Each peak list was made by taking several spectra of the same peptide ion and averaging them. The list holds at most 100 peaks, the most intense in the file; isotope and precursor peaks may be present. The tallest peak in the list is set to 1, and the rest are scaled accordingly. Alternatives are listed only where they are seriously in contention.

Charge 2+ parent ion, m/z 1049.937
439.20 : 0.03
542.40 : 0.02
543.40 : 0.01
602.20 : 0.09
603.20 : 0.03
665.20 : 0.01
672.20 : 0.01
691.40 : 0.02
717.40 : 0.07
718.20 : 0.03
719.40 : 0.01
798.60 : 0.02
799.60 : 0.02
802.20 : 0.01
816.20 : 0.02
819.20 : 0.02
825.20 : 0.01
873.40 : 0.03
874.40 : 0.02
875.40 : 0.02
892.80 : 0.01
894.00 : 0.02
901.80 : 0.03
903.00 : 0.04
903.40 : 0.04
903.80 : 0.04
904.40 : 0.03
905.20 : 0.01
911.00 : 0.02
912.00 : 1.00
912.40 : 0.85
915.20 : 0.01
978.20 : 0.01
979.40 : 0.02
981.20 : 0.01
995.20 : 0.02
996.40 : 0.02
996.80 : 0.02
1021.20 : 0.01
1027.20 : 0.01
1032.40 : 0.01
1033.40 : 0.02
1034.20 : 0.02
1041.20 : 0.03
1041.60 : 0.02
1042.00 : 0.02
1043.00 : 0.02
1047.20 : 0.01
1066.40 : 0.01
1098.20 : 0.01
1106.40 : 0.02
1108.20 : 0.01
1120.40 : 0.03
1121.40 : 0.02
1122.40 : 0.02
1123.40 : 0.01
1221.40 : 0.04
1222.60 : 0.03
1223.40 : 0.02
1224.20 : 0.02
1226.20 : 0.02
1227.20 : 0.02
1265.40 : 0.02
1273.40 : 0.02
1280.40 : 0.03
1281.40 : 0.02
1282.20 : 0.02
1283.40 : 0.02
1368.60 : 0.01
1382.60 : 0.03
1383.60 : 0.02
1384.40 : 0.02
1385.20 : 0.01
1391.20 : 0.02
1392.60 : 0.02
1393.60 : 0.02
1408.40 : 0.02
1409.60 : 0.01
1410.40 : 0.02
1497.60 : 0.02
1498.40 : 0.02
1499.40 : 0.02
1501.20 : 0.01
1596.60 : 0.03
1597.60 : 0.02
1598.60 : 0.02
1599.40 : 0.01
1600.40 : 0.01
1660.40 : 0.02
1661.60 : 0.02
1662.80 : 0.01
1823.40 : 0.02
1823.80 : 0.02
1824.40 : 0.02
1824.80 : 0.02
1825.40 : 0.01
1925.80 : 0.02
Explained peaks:
ion	m/z
y15(2+)	912.00
y4	602.20
y5	717.40
y15-H2O(2+)	903.00
b12	1382.60
y7	873.40
y9	1120.40
y4 iso1	603.20
y3	439.20
y10	1280.40
y13	1596.60
y8	1033.40
b12 iso1	1383.60
y11	1408.40
y9 iso1	1121.40
y7 iso1	874.40
b15	1823.80
y10 iso1	1281.40
y13 iso1	1597.60
y11 iso1	1409.60
Top candidate: YIPEGMQC(+57.02)SC(+57.02)GVDYYTR, very high
Modified residues: carbamidomethylation on C8 and carbamidomethylation on C10
Molecular formula: C89H131N23O30S3
Calculated monoisotopic mass: 2097.8594 Da
Explained intensity: 42%
Bonds covered: 11 of 16
From protein: Rhodopsin (rho, P35359)
Taxon: Danio rerio

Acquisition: Sample from Danio rerio. Fragmentation method: CID. Low-resolution MS/MS; allow 0.5 m/z on fragment masses.